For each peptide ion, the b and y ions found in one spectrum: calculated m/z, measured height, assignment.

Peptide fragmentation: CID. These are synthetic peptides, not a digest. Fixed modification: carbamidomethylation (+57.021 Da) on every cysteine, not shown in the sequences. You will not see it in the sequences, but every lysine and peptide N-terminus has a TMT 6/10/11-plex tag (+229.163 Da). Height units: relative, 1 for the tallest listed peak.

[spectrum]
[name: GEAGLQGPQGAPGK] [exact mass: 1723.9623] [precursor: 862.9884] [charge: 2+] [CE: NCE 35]
|Product m/z|height|label|
|-----|-----|-----|
|287.192|0.040|b1|
|376.276|0.330|y1|
|416.234|0.130|b2|
|433.297|0.040|y2|
|487.271|0.110|b3|
|530.350|1.000|y3|
|544.293|0.150|b4|
|601.387|0.120|y4|
|657.377|0.290|b5|
|658.409|0.240|y5|
|719.896|0.010|y13(2+)|
|785.435|0.560|b6|
|786.467|0.180|y6|
|842.457|0.280|b7|
|883.520|0.210|y7|
|939.510|0.040|b8|
|940.541|0.410|y8|
|1067.568|0.180|b9|
|1068.600|0.140|y9|
|1124.590|0.170|b10|
|1181.684|0.020|y10|
|1195.627|0.690|b11|
|1238.705|0.080|y11|
|1292.680|0.010|b12|
|1309.743|0.080|y12|
|1349.701|0.050|b13|

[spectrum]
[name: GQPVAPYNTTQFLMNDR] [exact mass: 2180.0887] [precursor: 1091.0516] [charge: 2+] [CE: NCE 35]
|Product m/z|height|label|
|-----|-----|-----|
|404.189|0.020|y3|
|415.250|0.480|b2|
|512.303|0.110|b3|
|535.229|0.060|y4|
|611.371|0.540|b4|
|648.313|0.070|y5|
|682.409|0.640|b5|
|750.351|0.030|y12(2+)|
|779.461|0.020|b6|
|785.870|0.020|y13(2+)|
|795.382|0.100|y6|
|883.930|0.020|y15(2+)|
|923.440|0.060|y7|
|942.525|0.060|b7|
|1024.488|0.100|y8|
|1056.568|0.080|b8|
|1125.536|0.090|y9|
|1157.615|0.040|b9|
|1239.579|0.090|y10|
|1258.663|0.040|b10|
|1386.721|0.070|b11|
|1402.642|0.050|y11|
|1499.695|1.000|y12|
|1533.790|0.060|b12|
|1570.732|0.370|y13|
|1646.874|0.060|b13|
|1669.800|0.040|y14|
|1766.853|0.590|y15|
|1777.914|0.030|b14|
|1891.957|0.010|b15|
|1894.912|0.010|y16|

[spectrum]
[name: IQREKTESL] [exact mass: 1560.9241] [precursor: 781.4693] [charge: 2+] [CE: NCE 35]
|Product m/z|height|label|
|-----|-----|-----|
|343.254|0.050|b1|
|471.313|0.040|b2|
|546.317|0.010|y7(2+)|
|557.361|0.100|b5(2+)|
|607.885|0.130|b6(2+)|
|610.346|0.030|y8(2+)|
|627.414|0.070|b3|
|672.406|1.000|b7(2+)|
|715.922|0.430|b8(2+)|
|756.457|0.140|b4|
|806.482|0.160|y5|
|935.525|0.080|y6|
|1091.626|0.030|y7|
|1219.684|0.050|y8|

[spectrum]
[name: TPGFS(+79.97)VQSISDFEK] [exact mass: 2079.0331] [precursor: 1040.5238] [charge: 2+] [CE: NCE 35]
|Product m/z|height|label|
|-----|-----|-----|
|331.218|0.250|b1|
|376.276|0.660|y1|
|428.271|0.040|b2|
|485.292|0.250|b3|
|505.318|0.130|y2|
|527.785|0.020|y7(2+)|
|632.361|0.170|b4|
|641.348|0.110|y9(2+)|
|652.387|0.740|y3|
|767.414|0.150|y4|
|798.381|0.120|y11(2+)|
|799.359|0.110|b5|
|826.892|1.000|y12(2+)|
|854.446|0.640|y5|
|875.419|0.500|y13(2+)|
|898.427|0.270|b6|
|967.530|0.410|y6|
|1026.486|0.300|b7|
|1054.562|0.270|y7|
|1113.518|0.070|b8|
|1182.620|0.270|y8|
|1226.602|0.060|b9|
|1281.689|0.380|y9|
|1313.634|0.060|b10|
|1428.661|0.170|b11|
|1448.687|0.120|y10|
|1575.729|0.040|b12|
|1595.756|0.030|y11|
|1652.777|0.270|y12|
|1704.772|0.120|b13|
|1749.830|0.360|y13|

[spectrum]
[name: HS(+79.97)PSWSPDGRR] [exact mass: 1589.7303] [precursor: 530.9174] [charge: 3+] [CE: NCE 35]
|Product m/z|height|label|
|-----|-----|-----|
|166.114|0.030|y2(2+)|
|175.119|0.450|y1|
|184.118|0.010|b1(2+)|
|194.624|0.640|y3(2+)|
|252.138|0.110|y4(2+)|
|267.617|0.030|b2(2+)|
|300.664|0.380|y5(2+)|
|316.144|0.050|b3(2+)|
|331.220|0.090|y2|
|344.180|0.440|y6(2+)|
|359.660|0.130|b4(2+)|
|367.229|0.210|b1|
|388.242|0.660|y3|
|437.220|1.000|y7(2+)|
|452.699|0.410|b5(2+)|
|480.736|0.500|y8(2+)|
|496.215|0.350|b6(2+)|
|503.268|0.620|y4|
|534.227|0.100|b2|
|544.742|0.100|b7(2+)|
|600.321|0.210|y5|
|602.255|0.240|b8(2+)|
|612.761|0.230|y10(2+)|
|630.766|0.140|b9(2+)|
|631.280|0.130|b3|
|687.353|0.140|y6|
|708.817|0.480|b10(2+)|
|718.312|0.440|b4|
|904.392|0.180|b5|
|991.424|0.020|b6|
|1088.476|0.030|b7|
|1203.503|0.090|b8|

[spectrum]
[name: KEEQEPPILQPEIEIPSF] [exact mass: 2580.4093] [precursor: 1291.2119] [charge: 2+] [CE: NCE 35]
|Product m/z|height|label|
|-----|-----|-----|
|587.428|0.020|b1|
|705.382|0.160|y6|
|716.471|0.030|b2|
|761.948|0.110|b9(2+)|
|825.977|0.780|b10(2+)|
|845.513|0.050|b3|
|931.477|0.090|y8|
|939.025|0.110|b12(2+)|
|973.572|0.090|b4|
|995.567|0.110|b13(2+)|
|1060.088|0.640|b14(2+)|
|1102.615|0.770|b5|
|1116.630|1.000|b15(2+)|
|1199.667|0.040|b6|
|1208.672|0.020|b17(2+)|
|1382.757|0.010|y12|
|1409.804|0.240|b8|
|1479.809|0.120|y13|
|1522.888|0.300|b9|
|1650.947|0.680|b10|
|1877.042|0.020|b12|
|1990.126|0.010|b13|

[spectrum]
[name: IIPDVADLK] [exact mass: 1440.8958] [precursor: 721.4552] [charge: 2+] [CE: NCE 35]
|Product m/z|height|label|
|-----|-----|-----|
|343.254|0.390|b1|
|376.276|0.080|y1|
|456.338|0.540|b2|
|489.360|0.500|y2|
|493.790|0.010|y7(2+)|
|550.332|0.030|y8(2+)|
|604.387|0.060|y3|
|668.418|0.290|b4|
|675.424|0.080|y4|
|767.486|0.050|b5|
|774.492|0.290|y5|
|838.524|0.030|b6|
|889.519|0.040|y6|
|953.551|0.370|b7|
|986.572|1.000|y7|
|1066.635|0.040|b8|
|1099.656|0.230|y8|

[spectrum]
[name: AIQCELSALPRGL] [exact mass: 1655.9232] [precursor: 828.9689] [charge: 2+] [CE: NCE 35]
|Product m/z|height|label|
|-----|-----|-----|
|301.207|0.393|b1|
|345.224|0.071|y3|
|414.291|0.536|b2|
|442.277|0.643|y4|
|478.282|0.071|y9(2+)|
|542.350|0.536|b3|
|555.361|0.322|y5|
|558.298|0.107|y10(2+)|
|622.327|0.071|y11(2+)|
|626.398|0.322|y6|
|678.869|0.179|y12(2+)|
|702.381|0.322|b4|
|713.430|0.786|y7|
|734.911|0.607|b11(2+)|
|763.422|0.857|b12(2+)|
|831.423|0.143|b5|
|944.507|0.393|b6|
|955.557|0.250|y9|
|1031.539|0.286|b7|
|1102.576|0.500|b8|
|1115.588|0.500|y10|
|1215.661|1.000|b9|
|1243.646|0.428|y11|
|1312.713|0.036|b10|
|1356.730|0.428|y12|

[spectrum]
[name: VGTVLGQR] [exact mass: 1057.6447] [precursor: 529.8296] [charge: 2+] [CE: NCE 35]
|Product m/z|height|label|
|-----|-----|-----|
|175.119|0.240|y1|
|286.679|0.050|y5(2+)|
|303.178|0.020|y2|
|329.239|0.340|b1|
|360.199|0.100|y3|
|365.714|0.010|y7(2+)|
|386.260|0.100|b2|
|473.283|0.140|y4|
|487.308|0.300|b3|
|572.352|0.120|y5|
|586.376|0.850|b4|
|673.399|0.120|y6|
|699.460|0.820|b5|
|730.421|1.000|y7|
|756.482|0.310|b6|
|884.540|0.460|b7|

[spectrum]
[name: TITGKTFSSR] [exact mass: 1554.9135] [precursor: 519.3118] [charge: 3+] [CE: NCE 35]
|Product m/z|height|label|
|-----|-----|-----|
|175.119|0.180|y1|
|248.629|0.010|y4(2+)|
|262.151|0.030|y2|
|331.218|0.170|b1|
|349.183|0.040|y3|
|444.302|0.150|b2|
|477.782|0.060|y6(2+)|
|480.318|0.300|b5(2+)|
|496.251|0.090|y4|
|506.293|0.120|y7(2+)|
|530.842|0.330|b6(2+)|
|545.350|0.050|b3|
|556.817|0.360|y8(2+)|
|597.299|0.060|y5|
|602.371|0.030|b4|
|604.376|0.650|b7(2+)|
|613.359|0.620|y9(2+)|
|647.892|0.750|b8(2+)|
|691.408|1.000|b9(2+)|
|954.557|0.010|y6|
|1011.578|0.010|y7|
|1112.626|0.030|y8|
|1225.710|0.020|y9|

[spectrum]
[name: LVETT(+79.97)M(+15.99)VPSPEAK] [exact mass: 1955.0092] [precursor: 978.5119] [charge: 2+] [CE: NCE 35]
|Product m/z|height|label|
|-----|-----|-----|
|343.254|0.050|b1|
|376.276|0.140|y1|
|442.323|0.070|b2|
|447.313|0.110|y2|
|571.365|0.140|b3|
|576.355|0.020|y3|
|672.413|0.090|b4|
|673.408|0.280|y4|
|693.333|0.010|y10(2+)|
|757.854|0.020|y11(2+)|
|760.440|0.030|y5|
|807.388|0.020|y12(2+)|
|853.427|0.040|b5|
|857.493|1.000|y6|
|956.561|0.440|y7|
|1000.462|0.030|b6|
|1099.531|0.430|b7|
|1103.597|0.190|y8|
|1283.616|0.030|b9|
|1284.611|0.020|y9|
|1385.658|0.020|y10|
|1509.711|0.040|b11|
|1580.748|0.060|b12|
|1613.770|0.020|y12|

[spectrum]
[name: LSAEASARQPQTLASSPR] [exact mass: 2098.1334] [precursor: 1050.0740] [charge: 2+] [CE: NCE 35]
|Product m/z|height|label|
|-----|-----|-----|
|343.254|0.171|b1|
|359.204|0.049|y3|
|430.286|0.171|b2|
|446.236|0.098|y4|
|501.323|0.171|b3|
|517.273|0.146|y5|
|572.320|0.024|b9(2+)|
|620.841|0.049|y11(2+)|
|630.366|0.829|b4|
|656.360|0.073|y12(2+)|
|684.875|0.098|b11(2+)|
|699.876|0.049|y13(2+)|
|701.403|0.317|b5|
|731.405|0.122|y7|
|735.395|0.927|y14(2+)|
|788.435|0.268|b6|
|791.941|0.293|b13(2+)|
|799.916|0.049|y15(2+)|
|827.460|0.463|b14(2+)|
|835.434|0.146|y16(2+)|
|859.472|0.244|b7|
|870.976|0.317|b15(2+)|
|878.950|0.146|y17(2+)|
|914.492|0.415|b16(2+)|
|956.516|1.000|y9|
|963.018|0.390|b17(2+)|
|1015.573|0.829|b8|
|1084.575|0.561|y10|
|1143.632|0.415|b9|
|1240.685|0.049|b10|
|1311.713|0.049|y12|
|1368.743|0.146|b11|
|1398.745|0.073|y13|
|1469.782|0.366|y14|
|1582.875|0.195|b13|
|1598.824|0.024|y15|
|1653.912|0.268|b14|
|1740.944|0.268|b15|
|1756.894|0.024|y17|
|1827.976|0.244|b16|
|1925.029|0.219|b17|